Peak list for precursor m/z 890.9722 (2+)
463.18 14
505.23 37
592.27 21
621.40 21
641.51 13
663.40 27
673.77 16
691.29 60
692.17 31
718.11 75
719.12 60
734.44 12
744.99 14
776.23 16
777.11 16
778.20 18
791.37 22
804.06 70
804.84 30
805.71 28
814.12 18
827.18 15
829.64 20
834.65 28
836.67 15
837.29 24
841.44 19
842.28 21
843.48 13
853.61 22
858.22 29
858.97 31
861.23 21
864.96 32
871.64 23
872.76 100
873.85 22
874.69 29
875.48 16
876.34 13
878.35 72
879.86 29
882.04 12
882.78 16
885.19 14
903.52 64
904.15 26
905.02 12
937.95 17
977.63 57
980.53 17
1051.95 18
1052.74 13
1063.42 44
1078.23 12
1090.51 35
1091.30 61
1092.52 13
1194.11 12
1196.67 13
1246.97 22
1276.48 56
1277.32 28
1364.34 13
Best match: [+229.1629]-C[+57.0215]DSVLVC[+57.0215]PSASK[+229.1629]
P(correct): 0.99
PTMs: a TMT 6/10/11-plex tag on the N-terminus, carbamidomethylation on C1, carbamidomethylation on C7 and a TMT 6/10/11-plex tag on K12; Formula: C69[13C]8H131N17[15N]2O24S2; Error: +1.9 ppm; Bonds covered: 8 of 11; Measured neutral mass: 1779.930 Da; Residues whose order the peaks leave open: C1-D2, S9-A10, S11-K12
Peak labels: y2 = 463.18, y4 = 621.40, y5 = 718.11, y6 = 878.35, y7 = 977.63, y8 = 1090.51, y10 = 1276.48, b2 = 505.23, b3 = 592.27, b4 = 691.29, b6 = 903.52, b7 = 1063.42, a4 = 663.40, a5 = 776.23, precursor-H2O++ = 882.04, b4 M+1 = 692.17, y10 M+1 = 1277.32

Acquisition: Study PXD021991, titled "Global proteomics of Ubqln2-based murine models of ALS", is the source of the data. The study covers Homo sapiens and Mus musculus. Experimental condition: material: hippocampus; tmt channels: Ubqln2 knockout and wild type littermates mixed; method: TMT10-plex SPS-MS3, Orbitrap Fusion; fraction: 6. The enzyme used for digestion was trypsin. Fragment ions were generated by CID. Fragment masses are of low resolution, good to about 0.5 m/z.